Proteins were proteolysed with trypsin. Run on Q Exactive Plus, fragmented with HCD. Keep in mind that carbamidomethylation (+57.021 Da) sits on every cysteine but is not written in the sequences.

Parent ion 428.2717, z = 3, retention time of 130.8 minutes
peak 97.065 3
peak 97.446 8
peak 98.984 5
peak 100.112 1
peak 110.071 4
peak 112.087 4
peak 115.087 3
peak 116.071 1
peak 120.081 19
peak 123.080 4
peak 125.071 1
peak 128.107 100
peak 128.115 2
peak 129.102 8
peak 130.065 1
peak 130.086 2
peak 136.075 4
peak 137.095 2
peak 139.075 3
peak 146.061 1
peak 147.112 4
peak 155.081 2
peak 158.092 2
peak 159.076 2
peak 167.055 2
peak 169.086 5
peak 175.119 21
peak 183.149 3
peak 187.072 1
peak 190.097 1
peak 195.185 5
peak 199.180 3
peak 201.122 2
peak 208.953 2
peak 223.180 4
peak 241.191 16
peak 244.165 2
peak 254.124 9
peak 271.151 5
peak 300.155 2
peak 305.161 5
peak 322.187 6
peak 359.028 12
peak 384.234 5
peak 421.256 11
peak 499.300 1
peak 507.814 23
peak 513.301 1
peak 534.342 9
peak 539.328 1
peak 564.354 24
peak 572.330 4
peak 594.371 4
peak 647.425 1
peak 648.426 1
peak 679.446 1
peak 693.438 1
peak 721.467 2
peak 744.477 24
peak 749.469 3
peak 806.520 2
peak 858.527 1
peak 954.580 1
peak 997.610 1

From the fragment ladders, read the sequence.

Precursor m/z 428.2717 at 3+ works out to 1281.793 Da neutral mass.

y series | from C-terminus | start H2O + H+ (19.018):
y1 175.119: +156.101 = R
y2 322.187: +147.068 = F
y3 421.256: +99.069 = V
y4 534.342: +113.086 = L/I
y5 647.425: +113.083 = L/I
y6 744.477: +97.052 = P
Beyond the last y ion, up to the whole peptide (MH+): 538.32 = residues left unassigned

With a proton (1.007) as the starting point, the b ladder from the N-terminus reads:
b? 539.328: +538.321 = residues left unassigned
b? 749.469: +210.141 = a gap that could be L/I + P

Together the steps give [gap 538.321]PLLVFR, with each open stretch written as its mass. Any L could be I.

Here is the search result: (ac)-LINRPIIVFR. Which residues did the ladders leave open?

538.321 = (ac)-LINR (calculated 538.323)
Whole peptide: calculated 1281.792 Da, measured 1281.793.

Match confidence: good, 90%
Annotation: {"y1 +R": 175.12, "y2 +F": 322.19, "y3 +V": 421.26, "y4 +I": 534.34, "y5 +I": 647.43, "y6 +P": 744.48, "y8^2 +NR": 507.81, "y9^2 +I": 564.35, "b4": 539.33, "b6 +PI": 749.47, "y1-NH3": 158.09, "y2-NH3": 305.16, "y8-NH3^2": 499.30, "a1": 128.11, "a2": 241.19, "a6": 721.47, "NR internal": 271.15, "INR internal": 384.23, "imm R-NH3": 112.09, "imm F": 120.08}